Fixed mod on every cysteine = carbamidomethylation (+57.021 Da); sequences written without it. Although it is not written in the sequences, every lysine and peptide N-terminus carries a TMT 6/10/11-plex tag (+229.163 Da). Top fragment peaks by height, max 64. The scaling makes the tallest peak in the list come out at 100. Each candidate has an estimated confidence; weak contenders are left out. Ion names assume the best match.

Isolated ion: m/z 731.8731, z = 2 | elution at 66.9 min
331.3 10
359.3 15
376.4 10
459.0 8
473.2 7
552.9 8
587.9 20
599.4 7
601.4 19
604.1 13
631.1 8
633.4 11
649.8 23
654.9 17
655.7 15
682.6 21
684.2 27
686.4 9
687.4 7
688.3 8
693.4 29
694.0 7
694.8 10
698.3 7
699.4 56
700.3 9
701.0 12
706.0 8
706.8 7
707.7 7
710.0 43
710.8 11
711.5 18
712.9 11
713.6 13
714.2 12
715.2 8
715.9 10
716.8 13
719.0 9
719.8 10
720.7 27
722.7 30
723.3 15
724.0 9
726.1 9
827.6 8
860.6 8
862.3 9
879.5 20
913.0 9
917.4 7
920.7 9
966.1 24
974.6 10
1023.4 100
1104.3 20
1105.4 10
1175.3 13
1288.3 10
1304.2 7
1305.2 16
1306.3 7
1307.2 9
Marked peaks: 604.1 -> y(5), 862.3 -> y(7) +EE, 552.9 -> y(9)^2 +LE, 601.4 -> b(3) +ELE, 1175.3 -> b(8), 1288.3 -> b(9) +L, 473.2 -> y(4)-NH3, 359.3 -> y(3) or b(1), 1104.3 -> y(9) or b(7), 722.7 -> prec-H2O^2
Putative IDs: {"ELEEENMALR": "95%"}
Calculated monoisotopic mass: 1461.7336 Da; Precursor mass error: -1.4 ppm; Matched intensity: 15%; Bonds covered: 5 of 9; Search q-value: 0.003; Neutral mass: 1461.732 Da

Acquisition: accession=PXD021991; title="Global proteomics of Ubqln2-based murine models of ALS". Organisms in this study: Homo sapiens and Mus musculus. Sample details: material: hippocampus; tmt channels: Ubqln2 knockout and wild type littermates mixed; method: TMT10-plex SPS-MS3, Orbitrap Fusion; fraction: 4. Peptides were generated by digestion with trypsin. The data were collected using CID fragmentation. Fragment m/z values are accurate only to about 0.5.